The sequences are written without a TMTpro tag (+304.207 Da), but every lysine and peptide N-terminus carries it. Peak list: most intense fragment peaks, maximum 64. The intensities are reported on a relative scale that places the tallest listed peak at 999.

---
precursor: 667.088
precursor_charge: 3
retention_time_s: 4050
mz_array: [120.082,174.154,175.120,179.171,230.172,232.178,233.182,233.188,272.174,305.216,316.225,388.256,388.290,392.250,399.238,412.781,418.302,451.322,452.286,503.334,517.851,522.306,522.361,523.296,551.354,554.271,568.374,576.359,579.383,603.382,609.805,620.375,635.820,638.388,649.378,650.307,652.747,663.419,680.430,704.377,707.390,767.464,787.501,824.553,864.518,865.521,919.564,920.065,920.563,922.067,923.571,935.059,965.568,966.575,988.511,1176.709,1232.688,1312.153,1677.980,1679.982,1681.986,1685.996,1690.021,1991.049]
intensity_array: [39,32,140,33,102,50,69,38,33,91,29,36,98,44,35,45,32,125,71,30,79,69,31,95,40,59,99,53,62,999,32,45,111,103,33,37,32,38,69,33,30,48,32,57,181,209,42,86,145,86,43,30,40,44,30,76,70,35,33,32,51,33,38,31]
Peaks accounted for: y1 451.322, y2 522.361, y3 579.383, y4 680.430, y5 767.464, y6 864.518, y7 965.568, b1 392.250, b2 824.553, b2 2+ 412.781, b4 2+ 517.851, b5 2+ 568.374, tag ion 305.216, y7 iso1 966.575
Best hit: SKPLTPSTGAK
Match probability: 99%
Alternative assignments: none found
Chemical formula: C71[13C]21H158N16[15N]6O25; Calculated mass: 1998.2295 Da; Explained intensity: 21%; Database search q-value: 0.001; Protein's organism: Mus musculus; Observed mass: 1998.242 Da; Order not fixed by the main ion series: P3-L4

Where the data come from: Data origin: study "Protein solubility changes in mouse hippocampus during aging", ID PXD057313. Derived from Mus musculus. The sample: run type: fraction series; material: hippocampus; fraction: 20. Digestion was done with trypsin. The fragmentation method was HCD, and the measurements were made on Orbitrap Exploris 480.